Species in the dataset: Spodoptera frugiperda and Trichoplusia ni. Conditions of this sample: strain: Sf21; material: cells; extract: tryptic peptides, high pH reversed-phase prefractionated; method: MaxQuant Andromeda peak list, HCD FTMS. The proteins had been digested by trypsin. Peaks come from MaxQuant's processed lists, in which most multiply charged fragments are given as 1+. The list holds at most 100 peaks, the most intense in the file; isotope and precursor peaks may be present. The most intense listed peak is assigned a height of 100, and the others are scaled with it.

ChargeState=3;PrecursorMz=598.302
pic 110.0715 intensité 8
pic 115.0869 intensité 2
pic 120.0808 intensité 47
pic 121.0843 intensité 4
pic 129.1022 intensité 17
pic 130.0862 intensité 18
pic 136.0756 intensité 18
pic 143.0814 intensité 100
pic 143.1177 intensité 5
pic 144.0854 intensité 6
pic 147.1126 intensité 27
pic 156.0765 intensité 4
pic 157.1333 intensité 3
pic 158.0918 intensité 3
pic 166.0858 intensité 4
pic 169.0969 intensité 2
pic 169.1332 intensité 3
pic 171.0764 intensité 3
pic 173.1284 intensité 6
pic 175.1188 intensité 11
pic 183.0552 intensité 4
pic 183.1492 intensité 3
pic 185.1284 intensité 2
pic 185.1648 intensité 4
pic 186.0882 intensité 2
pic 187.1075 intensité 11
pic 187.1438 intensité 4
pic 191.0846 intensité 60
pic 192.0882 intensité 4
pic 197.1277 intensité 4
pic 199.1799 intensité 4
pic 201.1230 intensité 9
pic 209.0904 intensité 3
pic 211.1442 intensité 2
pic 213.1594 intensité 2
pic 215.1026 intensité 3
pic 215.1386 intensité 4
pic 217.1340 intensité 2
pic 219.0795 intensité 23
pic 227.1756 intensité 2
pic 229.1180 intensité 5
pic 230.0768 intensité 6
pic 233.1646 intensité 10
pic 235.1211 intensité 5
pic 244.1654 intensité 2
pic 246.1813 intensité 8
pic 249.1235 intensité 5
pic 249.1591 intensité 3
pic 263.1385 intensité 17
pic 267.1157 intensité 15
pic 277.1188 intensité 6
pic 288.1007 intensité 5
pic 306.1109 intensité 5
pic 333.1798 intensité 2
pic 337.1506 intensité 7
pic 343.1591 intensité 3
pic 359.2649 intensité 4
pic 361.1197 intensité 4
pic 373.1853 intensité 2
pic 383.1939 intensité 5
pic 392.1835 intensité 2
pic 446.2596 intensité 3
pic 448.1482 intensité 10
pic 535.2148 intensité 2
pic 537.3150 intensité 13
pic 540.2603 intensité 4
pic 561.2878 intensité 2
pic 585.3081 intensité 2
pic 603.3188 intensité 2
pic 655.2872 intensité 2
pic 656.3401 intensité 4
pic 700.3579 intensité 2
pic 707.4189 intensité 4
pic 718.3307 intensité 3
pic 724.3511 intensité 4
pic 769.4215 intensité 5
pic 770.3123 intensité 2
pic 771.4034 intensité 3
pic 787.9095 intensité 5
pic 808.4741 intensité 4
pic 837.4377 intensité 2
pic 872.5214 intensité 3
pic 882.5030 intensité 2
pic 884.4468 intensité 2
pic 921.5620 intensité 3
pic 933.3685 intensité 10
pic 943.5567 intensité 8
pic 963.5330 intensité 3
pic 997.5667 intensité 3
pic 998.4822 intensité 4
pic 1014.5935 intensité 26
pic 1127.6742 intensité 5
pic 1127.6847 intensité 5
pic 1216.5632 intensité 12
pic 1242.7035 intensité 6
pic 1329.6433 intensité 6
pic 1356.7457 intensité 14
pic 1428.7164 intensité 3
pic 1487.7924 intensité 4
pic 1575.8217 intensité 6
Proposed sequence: SMSMNDIAALREDLVK (firm)
Modifications: none
Calculated mass: 1791.8859 Da
Bond coverage: 11 of 15
Order taken from the database: S1-M2, L10-D13
Marked peaks:
- 147.1126: y1
- 246.1813: y2
- 359.2649: y3
- 872.5214: y7
- 943.5567: y8
- 1014.5935: y9
- 1127.6742: y10
- 1242.7035: y11
- 1356.7457: y12
- 1487.7924: y13
- 787.9095: y14^2+
- 219.0795: b2
- 306.1109: b3
- 129.1022: y1-H2O
- 130.0862: y1-NH3
- 997.5667: y9-NH3
- 288.1007: b3-H2O
- 191.0846: a2
- 343.1591: NDI internal
- 361.1197: MND internal
- 448.1482: SMND internal
- 192.0882: a2 isotope